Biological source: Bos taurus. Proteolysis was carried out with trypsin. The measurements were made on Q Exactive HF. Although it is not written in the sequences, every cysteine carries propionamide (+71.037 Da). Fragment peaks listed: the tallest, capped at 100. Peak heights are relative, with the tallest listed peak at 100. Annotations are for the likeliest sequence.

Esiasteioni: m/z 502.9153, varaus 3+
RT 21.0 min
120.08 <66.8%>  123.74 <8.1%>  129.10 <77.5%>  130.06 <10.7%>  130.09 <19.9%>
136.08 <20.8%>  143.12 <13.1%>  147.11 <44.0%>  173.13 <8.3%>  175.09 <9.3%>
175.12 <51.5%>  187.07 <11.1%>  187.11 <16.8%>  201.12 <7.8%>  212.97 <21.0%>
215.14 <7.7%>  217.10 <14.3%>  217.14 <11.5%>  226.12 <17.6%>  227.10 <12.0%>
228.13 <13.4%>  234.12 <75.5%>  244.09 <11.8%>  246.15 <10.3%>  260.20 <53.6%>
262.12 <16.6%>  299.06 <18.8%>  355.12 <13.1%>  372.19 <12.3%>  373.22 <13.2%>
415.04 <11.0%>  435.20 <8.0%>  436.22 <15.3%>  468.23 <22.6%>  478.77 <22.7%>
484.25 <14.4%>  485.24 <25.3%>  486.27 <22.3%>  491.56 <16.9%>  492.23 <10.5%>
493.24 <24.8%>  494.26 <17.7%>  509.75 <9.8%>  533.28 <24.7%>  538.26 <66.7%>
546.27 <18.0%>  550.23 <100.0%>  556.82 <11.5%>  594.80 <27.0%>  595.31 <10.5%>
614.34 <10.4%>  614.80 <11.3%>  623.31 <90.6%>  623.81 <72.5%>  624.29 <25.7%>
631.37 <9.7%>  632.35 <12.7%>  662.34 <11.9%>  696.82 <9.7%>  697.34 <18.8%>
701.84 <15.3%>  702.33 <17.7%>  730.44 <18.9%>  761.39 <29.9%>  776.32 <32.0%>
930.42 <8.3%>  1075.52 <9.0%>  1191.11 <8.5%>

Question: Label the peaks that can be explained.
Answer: 175.12 y1, 546.27 y4, 761.39 y6, 509.75 y8++, 594.80 y10++, 623.31 y11++, 262.12 b2, 1075.52 b10, 538.26 b10++, 372.19 y6-H2O++, 436.22 y7-H2O++, 614.80 y11-NH3++, 234.12 a2, 228.13 int(GLG), 120.08 Imm-F

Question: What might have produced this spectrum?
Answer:
1. NFGLGEQSKNQER [0.99]

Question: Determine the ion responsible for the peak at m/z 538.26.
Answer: m/z 538.26: b10++, the first 10 residues (NFGLGEQSKN), charge 2+.

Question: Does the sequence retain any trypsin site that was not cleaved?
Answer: 1; cleavage was missed after K9.

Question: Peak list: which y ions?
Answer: y1, y4, y6, y8, y10 and y11.

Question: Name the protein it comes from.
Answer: Solute carrier family 13 member 2 (SLC13A2, A0AAA9TIC9), residues 297 to 309.